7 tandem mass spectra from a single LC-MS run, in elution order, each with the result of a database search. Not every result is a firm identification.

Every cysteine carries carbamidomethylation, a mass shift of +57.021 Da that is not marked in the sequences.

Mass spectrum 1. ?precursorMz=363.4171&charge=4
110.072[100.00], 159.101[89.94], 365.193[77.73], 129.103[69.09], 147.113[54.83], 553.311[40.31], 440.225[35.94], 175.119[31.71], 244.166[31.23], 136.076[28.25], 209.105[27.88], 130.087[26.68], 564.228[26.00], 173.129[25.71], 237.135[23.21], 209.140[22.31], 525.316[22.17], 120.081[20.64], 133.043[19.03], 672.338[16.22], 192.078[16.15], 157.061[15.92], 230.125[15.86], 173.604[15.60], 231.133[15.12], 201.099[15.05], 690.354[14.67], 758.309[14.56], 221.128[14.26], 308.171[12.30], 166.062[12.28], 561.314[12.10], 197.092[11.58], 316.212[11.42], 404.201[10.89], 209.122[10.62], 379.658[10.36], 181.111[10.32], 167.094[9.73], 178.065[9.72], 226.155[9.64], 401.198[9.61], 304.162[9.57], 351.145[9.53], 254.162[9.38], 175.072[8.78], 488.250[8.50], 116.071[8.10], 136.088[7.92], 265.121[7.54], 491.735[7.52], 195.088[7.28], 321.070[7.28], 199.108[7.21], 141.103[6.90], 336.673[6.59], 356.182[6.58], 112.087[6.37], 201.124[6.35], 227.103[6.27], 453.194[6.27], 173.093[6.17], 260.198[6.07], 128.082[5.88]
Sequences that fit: {"AHVHTFGHCCPK": "secure"}
Modifications: only the fixed ones; Elemental formula: C62H91N21O16S2; Calculated mass: 1449.6394 Da; Precursor error: -0.1 ppm; Explained intensity: 37%; Bond coverage: 9 of 11; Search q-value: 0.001; From protein: Adenylosuccinate lyase (ADSL, P30566)
Fragment annotation: 110.072 is immonium H; 129.103 is y1-H2O; 147.113 is y1; 244.166 is y2; 209.105 is b2; 130.087 is y1-NH3; 564.228 is y4; 120.081 is immonium F; 133.043 is immonium C(cam); 758.309 is y6; 308.171 is b3; 404.201 is y3; 379.658 is y6++; 181.111 is a2; 226.155 is y2-H2O; 351.145 is y5++; 453.194 is y7++

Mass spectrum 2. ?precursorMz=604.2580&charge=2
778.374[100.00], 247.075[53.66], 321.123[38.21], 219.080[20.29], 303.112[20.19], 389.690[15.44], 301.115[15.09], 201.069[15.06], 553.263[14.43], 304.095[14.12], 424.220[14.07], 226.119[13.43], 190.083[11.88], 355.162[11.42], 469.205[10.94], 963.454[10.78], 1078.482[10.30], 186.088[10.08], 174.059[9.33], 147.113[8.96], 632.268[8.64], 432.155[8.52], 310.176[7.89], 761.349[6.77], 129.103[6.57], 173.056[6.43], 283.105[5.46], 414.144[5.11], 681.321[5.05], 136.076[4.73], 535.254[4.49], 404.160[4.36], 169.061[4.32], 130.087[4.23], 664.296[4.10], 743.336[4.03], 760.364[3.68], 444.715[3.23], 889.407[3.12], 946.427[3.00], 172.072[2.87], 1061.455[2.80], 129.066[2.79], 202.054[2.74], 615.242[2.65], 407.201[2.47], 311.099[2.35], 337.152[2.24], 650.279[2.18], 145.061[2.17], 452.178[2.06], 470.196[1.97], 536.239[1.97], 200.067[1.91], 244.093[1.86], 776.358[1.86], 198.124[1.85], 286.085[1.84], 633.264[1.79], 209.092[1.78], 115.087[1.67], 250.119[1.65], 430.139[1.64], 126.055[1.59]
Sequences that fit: {"M(+15.99)N(-17.03)GQPQENYK": "favoured"}
Fragment annotation: 778.374 is y6; 389.690 is y6++; 553.263 is y4; 424.220 is y3; 355.162 is internal-PQE; 469.205 is internal-PQEN; 963.454 is y8; 147.113 is y1; 632.268 is internal-PQENY; 310.176 is y2; 761.349 is y6-NH3; 129.103 is y1-H2O; 283.105 is internal-N(-17.03)GQ; 681.321 is y5; 136.076 is immonium Y; 535.254 is y4-H2O; 130.087 is y1-NH3; 664.296 is y5-NH3; 760.364 is y6-H2O; 444.715 is y7-H2O++; 889.407 is y7-NH3; 946.427 is y8-NH3; 337.152 is internal-PQE-H2O; 536.239 is y4-NH3; 430.139 is b4

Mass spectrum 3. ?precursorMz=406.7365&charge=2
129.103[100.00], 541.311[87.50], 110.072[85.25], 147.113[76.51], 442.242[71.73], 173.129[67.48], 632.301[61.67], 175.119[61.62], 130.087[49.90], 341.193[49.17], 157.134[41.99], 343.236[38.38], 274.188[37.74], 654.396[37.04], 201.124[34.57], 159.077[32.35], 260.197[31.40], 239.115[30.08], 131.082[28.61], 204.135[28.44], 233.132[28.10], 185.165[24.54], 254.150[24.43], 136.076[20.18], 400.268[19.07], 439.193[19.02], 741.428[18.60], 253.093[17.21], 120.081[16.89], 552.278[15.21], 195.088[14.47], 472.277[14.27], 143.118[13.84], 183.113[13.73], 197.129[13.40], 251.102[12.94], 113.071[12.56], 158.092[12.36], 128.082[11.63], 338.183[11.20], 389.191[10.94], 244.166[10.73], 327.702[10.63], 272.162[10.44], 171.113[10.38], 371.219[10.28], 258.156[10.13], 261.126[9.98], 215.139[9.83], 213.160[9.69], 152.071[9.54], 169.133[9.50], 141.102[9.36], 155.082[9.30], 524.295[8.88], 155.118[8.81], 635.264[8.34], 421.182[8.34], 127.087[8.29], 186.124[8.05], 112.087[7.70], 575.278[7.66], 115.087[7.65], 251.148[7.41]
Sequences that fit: {"ASLVTHGK": "secure"}
Modifications: none; Elemental formula: C35H61N11O11; Calculated mass: 811.4552 Da; Precursor error: +4.0 ppm; Explained intensity: 60%; Bond coverage: 7 of 7; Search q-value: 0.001; From protein: Inhibitor of nuclear factor kappa-B kinase subunit epsilon (IKBKE, Q14164)
Fragment annotation: 129.103 is y1-H2O; 541.311 is y5; 110.072 is immonium H; 147.113 is y1; 442.242 is y4; 173.129 is internal-SL-CO; 130.087 is y1-NH3; 341.193 is y3; 654.396 is y6; 201.124 is internal-SL; 159.077 is b2; 239.115 is internal-TH; 131.082 is a2; 204.135 is y2; 185.165 is internal-LV-CO; 254.150 is b3-H2O; 741.428 is y7; 195.088 is internal-HG; 472.277 is b5; 183.113 is internal-SL-H2O; 338.183 is internal-VTH; 244.166 is a3; 327.702 is y6++; 272.162 is b3; 371.219 is y7++; 213.160 is internal-LV; 186.124 is y2-H2O

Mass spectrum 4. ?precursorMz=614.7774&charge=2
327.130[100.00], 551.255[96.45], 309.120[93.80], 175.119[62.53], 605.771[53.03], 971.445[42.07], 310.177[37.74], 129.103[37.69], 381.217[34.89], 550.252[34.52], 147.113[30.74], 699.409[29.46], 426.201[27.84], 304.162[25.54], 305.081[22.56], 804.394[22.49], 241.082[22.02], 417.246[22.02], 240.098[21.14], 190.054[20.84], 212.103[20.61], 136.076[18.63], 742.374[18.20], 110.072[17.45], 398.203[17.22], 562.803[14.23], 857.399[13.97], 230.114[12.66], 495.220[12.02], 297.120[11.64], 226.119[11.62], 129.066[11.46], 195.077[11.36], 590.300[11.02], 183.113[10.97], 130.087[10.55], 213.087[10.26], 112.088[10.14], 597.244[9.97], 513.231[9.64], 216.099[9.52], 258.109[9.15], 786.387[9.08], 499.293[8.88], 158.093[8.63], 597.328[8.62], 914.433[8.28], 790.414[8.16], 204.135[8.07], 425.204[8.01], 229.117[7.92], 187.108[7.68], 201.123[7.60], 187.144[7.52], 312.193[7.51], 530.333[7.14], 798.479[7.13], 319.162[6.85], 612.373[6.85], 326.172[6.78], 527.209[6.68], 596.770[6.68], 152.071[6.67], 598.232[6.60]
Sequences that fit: {"QEGGDN(-17.03)DLIER": "favoured"}
Fragment annotation: 175.119 is y1; 605.771 is precursor-H2O++; 971.445 is y9; 304.162 is y2; 241.082 is b2-NH3; 417.246 is y3; 240.098 is b2-H2O; 742.374 is y6; 857.399 is y7; 230.114 is a2; 297.120 is b3-H2O; 112.088 is immonium R-NH3; 258.109 is b2; 158.093 is y1-NH3; 530.333 is y4

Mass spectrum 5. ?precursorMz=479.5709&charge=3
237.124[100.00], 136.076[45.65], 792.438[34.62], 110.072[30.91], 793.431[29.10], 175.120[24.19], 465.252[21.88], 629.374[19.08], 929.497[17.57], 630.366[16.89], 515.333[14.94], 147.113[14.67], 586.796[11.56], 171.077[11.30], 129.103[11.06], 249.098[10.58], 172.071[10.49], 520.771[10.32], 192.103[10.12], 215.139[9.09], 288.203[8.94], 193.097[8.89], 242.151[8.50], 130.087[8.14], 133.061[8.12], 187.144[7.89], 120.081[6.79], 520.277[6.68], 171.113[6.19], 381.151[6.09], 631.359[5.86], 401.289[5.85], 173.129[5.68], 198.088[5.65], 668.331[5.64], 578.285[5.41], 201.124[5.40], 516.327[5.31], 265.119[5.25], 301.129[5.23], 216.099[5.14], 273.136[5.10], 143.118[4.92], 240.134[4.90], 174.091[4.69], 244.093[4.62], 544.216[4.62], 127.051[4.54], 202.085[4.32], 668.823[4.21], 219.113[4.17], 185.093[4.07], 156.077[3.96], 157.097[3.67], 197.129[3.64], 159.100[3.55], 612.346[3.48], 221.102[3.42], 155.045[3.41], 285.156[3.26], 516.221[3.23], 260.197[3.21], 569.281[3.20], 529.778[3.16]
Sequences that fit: {"TYN(+0.98)QHYNNLLR": "uncertain", "TYNQ(+0.98)HYNNLLR": "uncertain"}
The site of the modification is ambiguous.
From protein: Stimulator of interferon genes protein (STING1, Q86WV6)
Fragment annotation, taking the likeliest candidate: 237.124 is a2; 136.076 is immonium Y; 792.438 is y6; 110.072 is immonium H; 175.120 is y1; 465.252 is y7++; 629.374 is y5; 929.497 is y7; 515.333 is y4; 586.796 is y9++; 520.771 is y8-NH3++; 288.203 is y2; 381.151 is internal-N(+0.98)QH; 401.289 is y3; 668.331 is y10++; 578.285 is y9-NH3++; 265.119 is b2; 301.129 is internal-HY; 216.099 is internal-N(+0.98)Q-CO; 273.136 is internal-HY-CO; 244.093 is internal-N(+0.98)Q; 544.216 is internal-YN(+0.98)QH; 612.346 is y5-NH3

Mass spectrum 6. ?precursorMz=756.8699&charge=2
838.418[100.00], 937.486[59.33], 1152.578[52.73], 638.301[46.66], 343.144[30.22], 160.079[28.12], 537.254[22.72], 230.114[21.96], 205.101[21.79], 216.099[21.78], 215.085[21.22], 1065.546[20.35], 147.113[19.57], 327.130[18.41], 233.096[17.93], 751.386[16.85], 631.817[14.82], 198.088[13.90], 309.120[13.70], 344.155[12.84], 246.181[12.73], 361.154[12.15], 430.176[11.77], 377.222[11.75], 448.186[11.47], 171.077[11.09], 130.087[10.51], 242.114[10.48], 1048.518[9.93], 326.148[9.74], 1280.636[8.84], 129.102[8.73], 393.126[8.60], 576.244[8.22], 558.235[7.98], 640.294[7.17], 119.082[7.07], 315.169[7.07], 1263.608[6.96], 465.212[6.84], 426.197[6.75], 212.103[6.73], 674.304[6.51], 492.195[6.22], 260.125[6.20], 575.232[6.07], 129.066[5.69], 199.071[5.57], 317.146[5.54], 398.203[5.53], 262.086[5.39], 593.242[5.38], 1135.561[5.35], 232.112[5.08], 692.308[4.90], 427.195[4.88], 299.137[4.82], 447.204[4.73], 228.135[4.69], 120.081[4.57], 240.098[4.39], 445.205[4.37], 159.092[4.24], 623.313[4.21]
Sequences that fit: {"MTQSQVSITCMVK": "secure"}
Modifications: only the fixed ones; Elemental formula: C61H109N17O21S3; Calculated mass: 1511.7146 Da; Precursor error: +7.0 ppm; Explained intensity: 78%; Bond coverage: 11 of 12; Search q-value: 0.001
Fragment annotation: 838.418 is y7; 937.486 is y8; 1152.578 is y10; 638.301 is y5; 343.144 is b3-H2O; 537.254 is y4; 230.114 is internal-TQ; 205.101 is a2; 216.099 is internal-QS; 215.085 is b2-H2O; 1065.546 is y9; 147.113 is y1; 233.096 is b2; 751.386 is y6; 631.817 is y11-H2O++; 198.088 is internal-QS-H2O; 344.155 is internal-QSQ; 246.181 is y2; 361.154 is b3; 430.176 is b4-H2O; 377.222 is y3; 448.186 is b4; 130.087 is y1-NH3; 1048.518 is y9-NH3; 326.148 is internal-QSQ-H2O; 1280.636 is y11; 129.102 is y1-H2O; 393.126 is internal-TCM; 576.244 is b5; 558.235 is b5-H2O; 315.169 is internal-SQV; 1263.608 is y11-NH3; 212.103 is internal-TQ-H2O; 492.195 is internal-TCMV; 317.146 is internal-TQS; 262.086 is internal-TC; 299.137 is internal-TQS-H2O; 228.135 is internal-QV; 445.205 is internal-TQSQ

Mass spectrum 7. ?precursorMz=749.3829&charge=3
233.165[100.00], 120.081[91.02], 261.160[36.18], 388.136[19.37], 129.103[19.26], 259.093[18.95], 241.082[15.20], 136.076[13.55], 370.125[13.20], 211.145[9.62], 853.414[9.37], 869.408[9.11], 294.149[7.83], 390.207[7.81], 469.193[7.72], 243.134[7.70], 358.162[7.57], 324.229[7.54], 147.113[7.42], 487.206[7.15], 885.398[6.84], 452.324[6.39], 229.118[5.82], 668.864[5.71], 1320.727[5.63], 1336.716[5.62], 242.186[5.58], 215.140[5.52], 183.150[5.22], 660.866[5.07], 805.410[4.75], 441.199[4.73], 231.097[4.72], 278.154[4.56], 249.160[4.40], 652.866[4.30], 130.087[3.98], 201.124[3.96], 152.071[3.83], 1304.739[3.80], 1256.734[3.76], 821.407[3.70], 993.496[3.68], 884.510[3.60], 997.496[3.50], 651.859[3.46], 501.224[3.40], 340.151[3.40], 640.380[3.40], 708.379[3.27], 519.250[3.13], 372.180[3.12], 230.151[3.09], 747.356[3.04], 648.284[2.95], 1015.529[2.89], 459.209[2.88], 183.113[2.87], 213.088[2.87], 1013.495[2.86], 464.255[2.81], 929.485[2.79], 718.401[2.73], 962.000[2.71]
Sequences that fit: {"FLEEEVYP(+15.99)LLKP(+15.99)YESVMK": "uncertain", "FLEEEVYP(+15.99)LLKPYESVM(+15.99)K": "outside chance", "FLEEEVYPLLKP(+15.99)YESVM(+15.99)K": "outside chance"}
The site of the modification is ambiguous.
Fragment annotation, taking the likeliest candidate: 233.165 is a2; 120.081 is immonium F; 261.160 is b2; 388.136 is internal-EEE; 129.103 is y1-H2O; 259.093 is internal-EE; 241.082 is internal-EE-H2O; 136.076 is immonium Y; 370.125 is internal-EEE-H2O; 869.408 is y7; 390.207 is b3; 243.134 is internal-LE; 358.162 is internal-EEV; 147.113 is y1; 487.206 is internal-EEEV; 229.118 is internal-EV; 668.864 is y11++; 1336.716 is y11; 242.186 is internal-LK; 215.140 is internal-LE-CO; 231.097 is internal-EE-CO; 278.154 is y2; 130.087 is y1-NH3; 201.124 is internal-EV-CO; 993.496 is y16++; 997.496 is y8; 501.224 is internal-LEEE; 340.151 is internal-EEV-H2O; 519.250 is b4; 372.180 is internal-LEE; 747.356 is b6; 648.284 is b5; 464.255 is y4

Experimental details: The sample was obtained from Homo sapiens. Experimental condition: strain: BT-549; material: cells; genotype: Flag-STING expression; treatment: anti-Flag immunoprecipitation. Proteins were digested with trypsin. Fragmentation by HCD; spectra measured on LTQ Orbitrap Elite.